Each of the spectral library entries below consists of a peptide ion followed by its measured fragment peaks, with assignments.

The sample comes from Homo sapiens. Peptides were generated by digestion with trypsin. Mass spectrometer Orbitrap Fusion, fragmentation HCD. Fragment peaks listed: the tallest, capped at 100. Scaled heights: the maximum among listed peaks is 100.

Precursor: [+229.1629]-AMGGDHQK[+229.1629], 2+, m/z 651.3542
122.642: 2.75;
148.025: 1.92;
156.123: 3.12;
157.132: 3.79;
159.131: 2.32;
173.148: 8.35;
175.155: 5.05;
176.159: 5.86;
186.152: 8.60;
188.158: 7.79;
226.282: 8.79;
229.165: 3.61;
230.170: 100.00 <tag ion>;
248.179: 2.97;
266.125: 4.05 <internal HQ>;
273.212: 19.47 <a1+>;
301.207: 29.30 <b1+>;
321.201: 2.12;
350.078: 2.05;
376.274: 34.92 <y1+>;
386.314: 2.26;
404.248: 4.19 <a2+>;
432.245: 15.51 <b2+>;
484.261: 4.01;
487.303: 3.61 <y2-NH3+>;
489.264: 7.80 <b3+>;
495.190: 3.69;
498.171: 2.59;
504.333: 28.89 <y2+>;
546.286: 6.09 <b4+>;
563.310: 4.22;
564.287: 3.31;
589.330: 4.15;
606.348: 3.10;
619.825: 2.33;
624.340: 2.44;
626.235: 3.81;
640.386: 2.88;
641.392: 46.62 <y3+>;
642.366: 8.40;
642.840: 7.58 <precursor-NH3++>;
660.300: 3.29;
661.316: 79.51 <b5+>;
769.299: 3.57;
770.373: 8.09 <a6+>;
798.383: 17.27 <b6+>;
799.370: 4.30;
813.430: 6.22 <y5+>;
815.392: 4.75;
844.366: 2.88;
870.463: 13.95 <y6+>;
898.429: 6.45;
926.431: 14.45 <b7+>;
927.419: 4.14;
944.442: 14.33;
958.586: 2.70;
1001.497: 17.32 <y7+>;
1072.538: 14.61;
1126.534: 7.54;
1127.543: 10.31;
1129.548: 8.96;
1130.579: 4.75;
1143.560: 18.63;
1144.571: 41.67;
1145.573: 41.70
Chance of being right: 0.99

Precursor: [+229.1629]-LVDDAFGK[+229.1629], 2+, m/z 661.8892
120.080: 2.53 <F immonium>;
133.043: 2.16;
136.075: 12.43;
141.102: 2.32;
143.117: 2.28;
155.126: 2.10;
157.133: 2.35;
169.097: 2.54;
173.128: 2.00;
173.148: 4.55;
175.117: 2.74;
175.156: 4.81;
181.095: 1.89;
182.095: 2.10;
186.151: 3.91;
186.900: 2.38;
188.159: 7.59;
210.155: 1.86;
226.270: 11.82;
229.164: 3.09;
230.169: 100.00 <tag ion>;
235.118: 1.99;
248.180: 12.75;
276.170: 2.24;
315.258: 24.71 <a1+>;
317.903: 1.96;
343.253: 38.74 <b1+>;
348.092: 3.26;
349.090: 2.18;
376.276: 16.28 <y1+>;
414.325: 5.62 <a2+>;
430.249: 1.97;
433.295: 23.52 <y2+>;
442.323: 14.62 <b2+>;
475.342: 4.02;
546.378: 3.38;
550.797: 3.10;
557.347: 24.22 <b3+>;
577.313: 2.51;
580.364: 15.71 <y3+>;
586.791: 4.62;
587.306: 2.52;
600.390: 3.13;
616.348: 4.47;
651.400: 34.40 <y4+>;
652.395: 5.58;
671.374: 2.21;
672.376: 43.22 <b4+>;
709.439: 2.89;
730.389: 4.81;
743.411: 15.12 <b5+>;
745.395: 2.13;
766.426: 20.88 <y5+>;
862.483: 5.51 <a6+>;
881.456: 16.05 <y6+>;
890.483: 9.18 <b6+>;
942.526: 2.28;
947.503: 4.63 <b7+>;
964.514: 2.47;
965.505: 4.87;
980.518: 15.61 <y7+>;
1093.610: 9.98;
1148.630: 3.66;
1150.627: 4.12;
1164.657: 12.63;
1165.638: 31.00
Chance of being right: 0.99

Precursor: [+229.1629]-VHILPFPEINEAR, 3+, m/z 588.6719
120.081: 6.88 <F immonium>;
155.284: 1.97;
158.092: 3.91 <y1-NH3+>;
175.118: 9.42 <y1+>;
186.072: 2.37;
199.108: 6.63 <internal PE-CO>;
217.133: 32.08 <internal PF-CO>;
219.654: 6.34;
226.263: 13.93;
227.103: 13.04 <internal PE>;
230.170: 15.71 <tag ion>;
233.652: 12.31 <b2++>;
245.128: 6.03 <internal PF>;
246.156: 12.57 <y2+>;
265.290: 2.31;
276.197: 4.79;
290.194: 15.36 <b3++>;
301.244: 7.79 <a1+>;
329.239: 23.74 <b1+>;
332.740: 3.85;
340.187: 2.04 <internal PEI>;
346.737: 6.54 <b4++>;
376.270: 2.49;
392.674: 1.97;
404.606: 2.04;
414.713: 7.35 <y7++>;
438.302: 8.99 <a2+>;
454.224: 2.24;
465.296: 6.98;
466.297: 100.00 <b2+>;
472.215: 3.52 <y4-NH3+>;
489.240: 4.43 <y4+>;
489.362: 3.83;
551.392: 9.63;
579.380: 36.06 <b3+>;
602.324: 19.86 <y5+>;
692.464: 18.54 <b4+>;
731.367: 11.04 <y6+>;
811.394: 4.13 <y7-NH3+>;
828.420: 51.81 <y7+>;
830.438: 3.09;
926.444: 2.18;
975.481: 4.15 <y8+>;
1072.541: 23.65 <y9+>
Chance of being right: 0.99

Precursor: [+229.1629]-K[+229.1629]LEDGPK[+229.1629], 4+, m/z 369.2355
157.126: 4.53;
158.183: 3.42;
188.159: 3.51;
198.630: 46.70;
212.629: 8.14;
226.270: 20.08;
230.170: 50.98 <tag ion>;
237.167: 26.51 <y2++>;
248.179: 57.03;
280.219: 5.60;
285.518: 4.45;
285.851: 6.05;
287.191: 9.88;
289.205: 8.23;
294.217: 22.49 <b1++>;
303.681: 6.43;
304.522: 9.99;
332.549: 8.56;
332.693: 4.37;
332.885: 9.16;
333.220: 11.35;
336.762: 13.59;
345.261: 3.08;
350.758: 19.21 <b2++>;
376.274: 100.00 <y1+>;
396.256: 6.53;
401.284: 16.17;
415.279: 31.86 <b3++>;
423.791: 5.33;
424.249: 25.51;
427.265: 3.46;
436.800: 7.12;
442.778: 4.35;
447.312: 20.48;
456.278: 4.54;
456.778: 7.80;
459.310: 7.50;
463.787: 5.56 <b4-H2O++>;
467.311: 4.00;
467.812: 10.50;
472.299: 4.54;
472.794: 60.84 <b4++>;
479.309: 4.23;
487.311: 7.77;
492.296: 16.85 <b5-H2O++>;
498.827: 5.75;
501.304: 23.58 <b5++>;
787.449: 3.81;
788.451: 4.13;
800.521: 4.02;
1210.716: 3.72
Chance of being right: 0.99

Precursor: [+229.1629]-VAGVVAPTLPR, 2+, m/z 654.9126
120.081: 4.31;
131.818: 2.66;
140.081: 4.39;
153.060: 2.01;
158.092: 6.48 <y1-NH3+>;
171.113: 3.38 <internal VA>;
173.149: 8.26;
175.118: 15.50 <y1+>;
175.156: 3.56;
181.096: 5.51 <internal PT-H2O>;
186.152: 6.70;
188.159: 5.16;
199.107: 4.54 <internal PT>;
212.138: 6.52;
226.258: 13.46;
226.289: 5.53;
229.166: 2.86;
230.170: 100.00 <tag ion>;
248.180: 8.50;
252.134: 3.16 <internal APT-H2O>;
255.144: 32.03 <y2-NH3+>;
270.142: 2.62 <internal APT>;
272.172: 18.43 <y2+>;
285.208: 2.64;
294.181: 3.15;
301.242: 30.76 <a1+>;
327.204: 2.80 <internal AGVV>;
328.218: 4.78;
329.238: 32.89 <b1+>;
361.212: 3.42;
368.227: 3.98 <y3-NH3+>;
372.282: 3.34 <a2+>;
376.275: 9.92;
385.254: 4.25 <y3+>;
400.275: 11.51 <b2+>;
457.297: 20.15 <b3+>;
463.308: 4.16;
528.366: 9.59 <a4+>;
556.363: 28.27 <b4+>;
566.328: 6.48 <y5-NH3+>;
576.397: 4.67;
583.355: 11.66 <y5+>;
619.822: 5.85;
620.333: 3.09;
623.366: 24.48;
623.876: 4.86;
627.432: 3.16;
632.897: 3.85;
633.409: 3.15;
698.480: 2.50 <a6+>;
726.471: 40.28 <b6+>;
753.461: 9.75 <y7+>;
852.524: 3.38 <y8+>;
906.560: 5.11 <b8-H2O+>;
909.546: 15.61 <y9+>;
924.567: 10.22 <b8+>;
933.524: 5.10;
980.588: 49.17 <y10+>;
1037.660: 3.11 <b9+>;
1038.639: 3.64;
1079.654: 12.33;
1091.601: 5.46;
1110.668: 3.06;
1133.636: 3.54;
1136.649: 3.32;
1150.692: 27.73;
1153.695: 37.48;
1154.700: 47.05
Chance of being right: 0.99

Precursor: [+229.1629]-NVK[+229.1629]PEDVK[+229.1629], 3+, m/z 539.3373
155.125: 6.82;
156.122: 4.09;
173.150: 4.98;
175.119: 4.49;
175.156: 4.71;
176.160: 5.42;
188.159: 6.54;
207.822: 3.11;
215.552: 2.79;
226.257: 12.07;
226.290: 6.37;
230.169: 100.00 <tag ion>;
230.196: 6.03;
248.181: 3.14;
316.217: 5.78 <a1+>;
344.212: 23.69 <b1+>;
376.274: 32.38 <y1+>;
386.259: 4.98;
386.776: 13.81;
400.773: 21.49 <b3++>;
415.287: 13.74 <a2+>;
442.288: 3.25;
443.282: 19.06 <b2+>;
460.307: 11.11;
474.342: 3.66;
475.342: 40.97 <y2+>;
475.412: 3.69;
503.321: 29.63;
513.826: 6.76 <b5++>;
533.665: 5.03 <precursor-NH3+++>;
533.992: 4.72;
571.330: 47.15 <b6++>;
576.354: 4.50;
587.369: 8.75 <y6++>;
590.373: 9.20 <y3+>;
615.428: 3.73;
616.417: 4.16;
629.873: 10.20;
636.905: 8.34 <y7++>;
642.409: 6.21;
643.412: 13.66;
646.417: 7.23;
693.922: 13.60;
702.340: 4.74;
720.935: 4.82;
722.434: 9.74;
722.925: 3.91;
729.438: 26.24;
729.938: 64.75;
730.586: 3.50;
731.089: 5.23;
731.953: 17.48;
798.454: 3.83 <y5-H2O+>;
800.539: 5.32 <b3+>;
816.463: 56.77 <y5+>;
848.456: 4.10;
919.481: 4.39;
920.497: 10.84;
921.493: 13.84;
984.534: 7.45;
985.537: 7.49;
1018.605: 4.98;
1022.341: 3.57;
1229.707: 3.97;
1299.766: 3.92;
1300.757: 4.04;
1301.742: 17.11;
1303.735: 6.32;
1305.767: 10.08;
1307.779: 12.97
Chance of being right: 0.99